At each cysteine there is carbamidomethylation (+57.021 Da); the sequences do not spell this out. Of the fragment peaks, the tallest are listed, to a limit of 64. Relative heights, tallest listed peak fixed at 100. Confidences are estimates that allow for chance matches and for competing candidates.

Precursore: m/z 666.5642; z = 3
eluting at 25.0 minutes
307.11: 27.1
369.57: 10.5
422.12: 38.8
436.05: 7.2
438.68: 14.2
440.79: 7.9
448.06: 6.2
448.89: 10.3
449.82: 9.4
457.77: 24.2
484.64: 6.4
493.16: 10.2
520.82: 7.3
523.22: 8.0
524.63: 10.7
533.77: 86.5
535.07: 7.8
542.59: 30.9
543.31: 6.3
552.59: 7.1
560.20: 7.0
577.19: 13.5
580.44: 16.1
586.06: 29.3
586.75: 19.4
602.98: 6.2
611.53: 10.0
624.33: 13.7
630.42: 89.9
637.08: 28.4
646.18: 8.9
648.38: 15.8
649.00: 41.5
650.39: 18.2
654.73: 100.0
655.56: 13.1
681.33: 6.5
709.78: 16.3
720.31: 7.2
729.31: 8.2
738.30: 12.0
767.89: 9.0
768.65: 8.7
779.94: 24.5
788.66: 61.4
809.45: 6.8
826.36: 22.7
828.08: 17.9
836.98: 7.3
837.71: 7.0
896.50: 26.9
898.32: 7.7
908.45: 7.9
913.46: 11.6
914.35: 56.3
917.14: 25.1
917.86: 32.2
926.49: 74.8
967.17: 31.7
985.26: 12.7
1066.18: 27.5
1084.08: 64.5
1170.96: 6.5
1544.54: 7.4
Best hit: CDCSNTCSVSCSGTN[Deamidated]CK - firm
Monoisotopic mass: 1996.6689 Da; Precursor error: +0.9 ppm; Share of listed intensity explained: 56%; Cleavages seen: 12 of 16; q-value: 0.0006
What each peak is: y2 = 307.11, y3 = 422.12, y4 = 523.22, y5 = 580.44, y8 = 914.35, y8 2+ = 457.77, y11 2+ = 630.42, y12 2+ = 681.33, b3 = 436.05, b5 = 637.08, b6 2+ = 369.57, b7 = 898.32, b8 = 985.26, b8 2+ = 493.16, b9 = 1084.08, b9 2+ = 542.59, b10 2+ = 586.06, b12 2+ = 709.78, b14 2+ = 788.66, b16 2+ = 926.49, y7-H2O = 809.45, y14-H2O = 1544.54, b6-H2O = 720.31, b9-H2O 2+ = 533.77, b10-H2O 2+ = 577.19, b14-H2O 2+ = 779.94, b13-H2O 2+ or y13-H2O 2+ = 729.31

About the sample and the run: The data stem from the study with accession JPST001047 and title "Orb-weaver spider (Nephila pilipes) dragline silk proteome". The sample is from Nephila pilipes. Sample conditions: material: dragline silk. Proteolysis: trypsin. The measurements were made on LTQ Orbitrap. Fragment m/z values are accurate only to about 0.5.